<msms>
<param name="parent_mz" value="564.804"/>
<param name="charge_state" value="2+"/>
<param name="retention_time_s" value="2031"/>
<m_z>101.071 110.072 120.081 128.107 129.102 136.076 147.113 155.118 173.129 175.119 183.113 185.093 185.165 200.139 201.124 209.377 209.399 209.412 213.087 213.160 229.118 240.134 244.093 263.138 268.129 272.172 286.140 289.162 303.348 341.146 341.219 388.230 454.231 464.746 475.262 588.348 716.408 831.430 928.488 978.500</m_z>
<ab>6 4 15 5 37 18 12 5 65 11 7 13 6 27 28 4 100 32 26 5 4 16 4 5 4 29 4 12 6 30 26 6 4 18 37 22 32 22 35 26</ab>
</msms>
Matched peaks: 173.129: a2; 475.262: y5; 928.488: y9; 716.408: y7; 341.146: internal PDQ; 201.124: b2; 588.348: y6; 831.430: y8; 464.746: y9^2+; 289.162: y3; 175.119: y1; 183.113: b2-H2O; 101.071: Q immonium; 388.230: y4; 454.231: internal LPDQ
First choice: SLPDQLSVGGR
Assignment confidence: 0.99
PTMs: none
Chemical formula: C47H81N15O17
Calculated mass: 1127.5935 Da
Bond coverage: 8 of 10
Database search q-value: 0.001
Observed mass: 1127.593 Da
Order not shown by the fragments: S1-L2

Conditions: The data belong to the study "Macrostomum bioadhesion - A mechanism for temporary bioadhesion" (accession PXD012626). Taxonomy: Macrostomum lignano. The sample: strain: DV1; material: tail tissue; extract: deglycosylated. The enzyme used for digestion was trypsin. Note that the data were acquired on Q Exactive with HCD fragmentation.